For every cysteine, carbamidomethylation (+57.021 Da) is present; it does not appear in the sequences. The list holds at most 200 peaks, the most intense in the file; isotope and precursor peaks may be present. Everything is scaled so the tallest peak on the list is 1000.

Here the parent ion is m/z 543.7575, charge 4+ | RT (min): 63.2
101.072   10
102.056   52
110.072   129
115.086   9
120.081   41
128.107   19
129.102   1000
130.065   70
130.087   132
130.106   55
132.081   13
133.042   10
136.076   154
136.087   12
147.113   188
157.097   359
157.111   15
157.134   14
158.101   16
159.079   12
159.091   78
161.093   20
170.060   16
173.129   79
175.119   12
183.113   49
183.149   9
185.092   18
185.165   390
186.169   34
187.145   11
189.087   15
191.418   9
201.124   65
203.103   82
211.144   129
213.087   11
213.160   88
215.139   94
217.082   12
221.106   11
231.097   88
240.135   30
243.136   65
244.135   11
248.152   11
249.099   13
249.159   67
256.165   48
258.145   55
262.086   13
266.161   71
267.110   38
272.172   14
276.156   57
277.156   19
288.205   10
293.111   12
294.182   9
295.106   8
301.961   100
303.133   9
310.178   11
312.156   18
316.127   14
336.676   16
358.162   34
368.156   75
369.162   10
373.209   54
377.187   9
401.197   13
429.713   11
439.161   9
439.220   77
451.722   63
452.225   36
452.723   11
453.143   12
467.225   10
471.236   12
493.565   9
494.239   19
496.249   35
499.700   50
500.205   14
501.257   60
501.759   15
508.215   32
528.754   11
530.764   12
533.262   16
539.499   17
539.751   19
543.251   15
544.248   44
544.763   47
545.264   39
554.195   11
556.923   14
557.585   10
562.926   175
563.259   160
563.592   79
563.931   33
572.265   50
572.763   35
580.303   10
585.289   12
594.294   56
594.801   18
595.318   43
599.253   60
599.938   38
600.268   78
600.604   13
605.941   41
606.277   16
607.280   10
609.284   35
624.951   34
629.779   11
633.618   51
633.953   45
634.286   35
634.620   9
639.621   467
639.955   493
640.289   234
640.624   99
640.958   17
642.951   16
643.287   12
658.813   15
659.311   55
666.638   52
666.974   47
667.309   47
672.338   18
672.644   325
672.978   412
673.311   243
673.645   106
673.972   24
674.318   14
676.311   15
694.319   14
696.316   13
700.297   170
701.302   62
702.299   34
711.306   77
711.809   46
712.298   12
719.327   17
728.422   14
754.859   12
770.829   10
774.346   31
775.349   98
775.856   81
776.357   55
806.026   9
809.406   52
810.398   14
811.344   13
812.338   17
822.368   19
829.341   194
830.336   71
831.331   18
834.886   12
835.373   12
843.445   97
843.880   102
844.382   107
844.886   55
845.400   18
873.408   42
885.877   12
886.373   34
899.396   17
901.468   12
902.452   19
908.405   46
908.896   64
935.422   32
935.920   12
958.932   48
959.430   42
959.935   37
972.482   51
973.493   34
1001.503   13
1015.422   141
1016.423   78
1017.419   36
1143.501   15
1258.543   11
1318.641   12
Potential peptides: {"[Carbamyl]-LVTEHKYDKWETCYEK": "good, 85%"}
Chemical formula: C97H142N24O31S
Mass error: +0.7 ppm
Share of listed intensity explained: 69%
Bond coverage: 15 of 15
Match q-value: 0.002
Order taken from the database: none
Fragment matches: {"102.056": "imm E", "110.072": "imm H", "129.102": "a1", "130.087": "y1-NH3", "130.106": "a1 13C", "133.042": "imm C(cam)", "136.076": "imm Y", "147.113": "y1", "157.097": "b1", "158.101": "b1 13C", "159.091": "imm W", "173.129": "int. VT-CO", "183.113": "int. VT-H2O", "201.124": "int. VT", "203.103": "int. TE-CO", "213.087": "int. TE-H2O", "231.097": "int. TE", "249.099": "int. EH-H2O", "256.165": "b2", "258.145": "y2-H2O", "262.086": "int. TC", "266.161": "int. HK", "267.110": "int. EH", "276.156": "y2", "277.156": "y2 13C", "293.111": "int. YE", "312.156": "b5(2+)", "316.127": "int. WE", "368.156": "int. TEH", "369.162": "int. TEH 13C", "439.220": "y3", "453.143": "int. CYE", "467.225": "int. VTEH", "496.249": "int. TEHK", "499.700": "y7-NH3(2+)", "500.205": "y7-NH3(2+) 13C", "508.215": "y7(2+)", "539.499": "prec-NH3(4+)", "539.751": "prec-NH3(4+) 13C", "544.248": "int. HKYD", "554.195": "int. ETCY", "562.926": "y12(3+)", "563.259": "y12(3+) 13C", "563.592": "y12(3+) 13C2", "563.931": "y12(3+) 13C3", "572.265": "y8(2+)", "572.763": "y8(2+) 13C", "599.253": "y4", "605.941": "y13(3+)", "606.277": "y13(3+) 13C", "629.779": "y9(2+)", "639.621": "y14(3+)", "639.955": "y14(3+) 13C", "640.289": "y14(3+) 13C2", "640.624": "y14(3+) 13C3", "672.338": "b10(2+)", "672.644": "y15(3+)", "672.978": "y15(3+) 13C", "673.311": "y15(3+) 13C2", "673.645": "y15(3+) 13C3", "700.297": "y5", "701.302": "y5 13C", "702.299": "y5 13C2", "711.306": "y10(2+)", "711.809": "y10(2+) 13C", "775.349": "y11(2+)", "775.856": "y11(2+) 13C", "776.357": "y11(2+) 13C2", "829.341": "y6", "834.886": "y12-H2O(2+)", "835.373": "y12-NH3(2+)", "843.880": "y12(2+)", "844.382": "y12(2+) 13C", "844.886": "y12(2+) 13C2", "899.396": "y13-H2O(2+)", "908.405": "y13(2+)", "958.932": "y14(2+)", "959.430": "y14(2+) 13C", "959.935": "y14(2+) 13C2", "1015.422": "y7", "1016.423": "y7 13C", "1017.419": "y7 13C2", "1143.501": "y8", "1258.543": "y9"}

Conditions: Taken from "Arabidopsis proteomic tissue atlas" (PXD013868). Sample from Arabidopsis thaliana. Sample details: strain: Columbia-0; genotype: wild type. Peptides were produced with trypsin as the protease. Instrument used: Q Exactive HF. Fragmentation used: HCD.